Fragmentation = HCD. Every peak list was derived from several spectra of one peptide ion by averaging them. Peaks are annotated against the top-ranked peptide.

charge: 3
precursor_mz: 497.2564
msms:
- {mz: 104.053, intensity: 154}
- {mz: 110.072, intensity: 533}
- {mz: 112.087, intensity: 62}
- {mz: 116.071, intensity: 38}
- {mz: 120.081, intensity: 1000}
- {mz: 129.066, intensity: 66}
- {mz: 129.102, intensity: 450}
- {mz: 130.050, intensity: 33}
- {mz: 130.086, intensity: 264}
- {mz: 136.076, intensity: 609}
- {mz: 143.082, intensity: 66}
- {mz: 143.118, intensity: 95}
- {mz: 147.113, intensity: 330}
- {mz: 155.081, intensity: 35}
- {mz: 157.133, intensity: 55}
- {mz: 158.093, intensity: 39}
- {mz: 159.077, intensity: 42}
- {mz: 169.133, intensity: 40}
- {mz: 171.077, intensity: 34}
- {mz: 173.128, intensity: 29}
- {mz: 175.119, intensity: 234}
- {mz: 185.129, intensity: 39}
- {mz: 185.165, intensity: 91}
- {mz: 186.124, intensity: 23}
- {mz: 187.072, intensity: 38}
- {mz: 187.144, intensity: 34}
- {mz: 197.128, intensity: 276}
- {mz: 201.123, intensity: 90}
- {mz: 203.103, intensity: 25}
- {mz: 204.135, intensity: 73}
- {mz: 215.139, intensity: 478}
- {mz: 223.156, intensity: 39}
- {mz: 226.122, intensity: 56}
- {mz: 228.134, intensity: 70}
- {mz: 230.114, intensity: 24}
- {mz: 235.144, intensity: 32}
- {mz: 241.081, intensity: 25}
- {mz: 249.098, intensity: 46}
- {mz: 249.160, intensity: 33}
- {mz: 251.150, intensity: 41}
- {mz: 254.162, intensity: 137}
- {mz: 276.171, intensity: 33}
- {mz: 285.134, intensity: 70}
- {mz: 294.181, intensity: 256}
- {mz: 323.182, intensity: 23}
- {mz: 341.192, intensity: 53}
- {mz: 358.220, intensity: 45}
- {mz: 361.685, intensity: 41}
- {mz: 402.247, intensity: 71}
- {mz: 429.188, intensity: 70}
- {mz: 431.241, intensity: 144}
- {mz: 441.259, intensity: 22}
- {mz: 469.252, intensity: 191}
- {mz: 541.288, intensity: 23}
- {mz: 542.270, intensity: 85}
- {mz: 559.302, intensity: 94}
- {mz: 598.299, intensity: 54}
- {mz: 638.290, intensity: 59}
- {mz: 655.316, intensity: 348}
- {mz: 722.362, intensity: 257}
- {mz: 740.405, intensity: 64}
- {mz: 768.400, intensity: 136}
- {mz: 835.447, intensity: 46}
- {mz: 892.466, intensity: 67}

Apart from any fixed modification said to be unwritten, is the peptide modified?
No modifications to list.

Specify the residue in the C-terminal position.
Lysine [K].

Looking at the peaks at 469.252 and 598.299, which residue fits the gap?
They sit 129.047 apart, and that matches glutamate (E) (residue mass 129.043).

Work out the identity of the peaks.
110.072 imm. H, 112.087 imm. R-NH3, 120.081 imm. F, 129.102 y1-H2O, 130.086 y1-NH3, 136.076 imm. Y, 147.113 y1, 159.077 internal EG-CO, 187.072 internal EG, 226.122 b4-H2O++, 254.162 b2, 276.171 y2-H2O, 285.134 internal HF, 294.181 y2, 323.182 b3-H2O, 341.192 b3, 361.685 y5++, 429.188 internal YQH, 431.241 y3, 441.259 a4, 469.252 b4, 541.288 y4-H2O, 542.270 y4-NH3, 559.302 y4, 598.299 b5, 638.290 b6-NH3, 655.316 b6, 722.362 y5, 740.405 a7, 768.400 b7, 835.447 y6, 892.466 y7

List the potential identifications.
RPSQEGLYQHFK [almost certain]

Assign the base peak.
At m/z 120.081 the ion is imm. F, which denotes the immonium ion of phenylalanine.

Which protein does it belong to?
4-hydroxy-tetrahydrodipicolinate synthase (dapA, P0A6L2), residues 109 to 120.

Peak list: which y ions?
y1, y2, y3, y4, y5, y6 and y7.